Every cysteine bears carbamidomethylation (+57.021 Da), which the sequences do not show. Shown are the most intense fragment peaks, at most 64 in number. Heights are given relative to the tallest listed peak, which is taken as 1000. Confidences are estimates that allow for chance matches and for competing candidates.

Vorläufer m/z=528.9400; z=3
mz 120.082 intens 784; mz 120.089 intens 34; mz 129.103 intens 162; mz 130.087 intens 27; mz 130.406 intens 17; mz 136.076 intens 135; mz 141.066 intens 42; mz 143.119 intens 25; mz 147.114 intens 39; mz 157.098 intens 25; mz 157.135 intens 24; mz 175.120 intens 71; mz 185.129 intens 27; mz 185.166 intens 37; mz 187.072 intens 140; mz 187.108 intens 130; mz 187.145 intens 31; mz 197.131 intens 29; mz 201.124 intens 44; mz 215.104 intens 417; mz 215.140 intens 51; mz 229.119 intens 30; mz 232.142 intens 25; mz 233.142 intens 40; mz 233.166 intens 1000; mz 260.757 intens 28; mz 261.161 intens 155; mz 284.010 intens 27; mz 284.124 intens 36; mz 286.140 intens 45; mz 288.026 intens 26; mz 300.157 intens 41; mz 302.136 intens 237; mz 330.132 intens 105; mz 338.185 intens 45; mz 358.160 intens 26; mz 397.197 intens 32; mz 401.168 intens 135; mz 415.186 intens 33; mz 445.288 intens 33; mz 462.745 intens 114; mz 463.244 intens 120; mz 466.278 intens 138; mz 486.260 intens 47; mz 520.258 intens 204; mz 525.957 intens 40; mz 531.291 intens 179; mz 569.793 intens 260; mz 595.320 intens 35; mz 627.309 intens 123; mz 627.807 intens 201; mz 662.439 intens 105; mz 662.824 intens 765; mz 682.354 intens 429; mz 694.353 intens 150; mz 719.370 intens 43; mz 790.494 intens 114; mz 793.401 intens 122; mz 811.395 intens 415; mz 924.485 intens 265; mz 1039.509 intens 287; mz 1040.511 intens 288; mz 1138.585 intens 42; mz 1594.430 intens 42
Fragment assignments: imm. F = 120.082, imm. Y = 136.076, int(IA-CO) = 157.135, y1 = 175.120, int(IA) = 185.129, int(AD) = 187.072, int(DV-CO) = 187.108, int(DL-CO) = 201.124, int(DV) = 215.104, int(DL) = 229.119, a2 = 233.166, b2 = 261.161, int(ADV) = 286.140, int(IAD) = 300.157, int(DVD) = 330.132, y2 = 338.185, int(DLE) = 358.160, y6-H2O++ = 397.197, int(ADVD) = 401.168, y7++ = 462.745, y7++ M+1 = 463.244, y3 = 466.278, y8++ = 520.258, y9++ = 569.793, y4 = 595.320, y10++ = 627.309, y11++ = 662.824, y5 = 682.354, y12++ = 719.370, y6 = 811.395, y7 = 924.485, y8 = 1039.509, y8 M+1 = 1040.511, y9 = 1138.585
Likeliest peptide: FIADVDLESEKYR, probability 90%
PTMs: none
Formula: C71H109N17O24
Error: +9.5 ppm
Backbone bonds with an ion: 12 of 12
From protein: Sphingosine kinase 1 (SPHK1, Q9NYA1)

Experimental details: The sample originates from Homo sapiens. Which fragmentation method? HCD.